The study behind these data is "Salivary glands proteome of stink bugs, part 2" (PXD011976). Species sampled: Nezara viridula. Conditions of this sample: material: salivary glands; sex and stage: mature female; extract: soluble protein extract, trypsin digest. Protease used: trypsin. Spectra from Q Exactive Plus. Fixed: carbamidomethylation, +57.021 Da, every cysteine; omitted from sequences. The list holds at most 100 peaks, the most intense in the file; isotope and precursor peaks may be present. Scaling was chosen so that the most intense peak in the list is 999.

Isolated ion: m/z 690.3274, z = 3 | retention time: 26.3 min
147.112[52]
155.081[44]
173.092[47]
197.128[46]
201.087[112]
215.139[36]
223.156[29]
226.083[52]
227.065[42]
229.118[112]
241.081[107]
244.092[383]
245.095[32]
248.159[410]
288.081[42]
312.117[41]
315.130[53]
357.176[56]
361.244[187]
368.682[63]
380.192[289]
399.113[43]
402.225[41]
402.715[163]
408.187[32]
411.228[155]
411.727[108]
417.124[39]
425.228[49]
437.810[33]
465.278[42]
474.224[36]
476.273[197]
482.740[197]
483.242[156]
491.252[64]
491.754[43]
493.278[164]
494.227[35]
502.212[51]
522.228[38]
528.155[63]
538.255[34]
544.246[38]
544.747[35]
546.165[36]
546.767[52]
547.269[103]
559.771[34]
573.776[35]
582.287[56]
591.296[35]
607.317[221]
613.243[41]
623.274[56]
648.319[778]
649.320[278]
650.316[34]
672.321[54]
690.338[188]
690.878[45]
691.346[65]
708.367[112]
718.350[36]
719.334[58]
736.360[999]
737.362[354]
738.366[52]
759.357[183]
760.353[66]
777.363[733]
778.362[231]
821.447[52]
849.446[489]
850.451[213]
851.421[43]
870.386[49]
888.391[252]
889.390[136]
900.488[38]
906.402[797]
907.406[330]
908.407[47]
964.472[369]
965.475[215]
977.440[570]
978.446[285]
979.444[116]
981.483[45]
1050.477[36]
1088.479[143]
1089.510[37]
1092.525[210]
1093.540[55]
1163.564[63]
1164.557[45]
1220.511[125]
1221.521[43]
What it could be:
1. LEHLNEIDQAEEGDDITK [0.99]
Chemical formula: C86H137N23O36
Calculated mass: 2067.9597 Da
Error: +0.3 ppm
Organism: Nezara viridula
Measured neutral mass: 2067.960 Da
Matched peaks:
mz,ion
147.112,y1
248.159,y2
361.244,y3
476.273,y4
591.296,y5
648.319,y6
777.363,y7
906.402,y8
977.440,y9
1220.511,y11
380.192,b3
493.278,b4
607.317,b5
736.360,b6
368.682,b6++
849.446,b7
425.228,b7++
964.472,b8
482.740,b8++
1092.525,b9
546.767,b9++
1163.564,b10
582.287,b10++
759.357,y7-H2O
888.391,y8-H2O
1088.479,y10-NH3
544.246,y10-H2O++
718.350,b6-H2O
719.334,b6-NH3
474.224,b8-NH3++
538.255,b9-NH3++
573.776,b10-NH3++
215.139,a2
465.278,a4
708.367,a6
821.447,a7
173.092,internal AE-CO
201.087,internal AE
226.083,internal NE-H2O
229.118,internal ID
244.092,internal NE
288.081,internal GDD
315.130,internal DQA
357.176,internal LNE
417.124,internal EGDD
245.095,internal NE M+1
483.242,b8++ M+1
544.747,y10-H2O++ M+1
649.320,y6 M+1
737.362,b6 M+1
738.366,b6 M+2
778.362,y7 M+1
850.451,b7 M+1
889.390,y8-H2O M+1
907.406,y8 M+1
908.407,y8 M+2
965.475,b8 M+1
978.446,y9 M+1
979.444,y9 M+2
1164.557,b10 M+1
1221.521,y11 M+1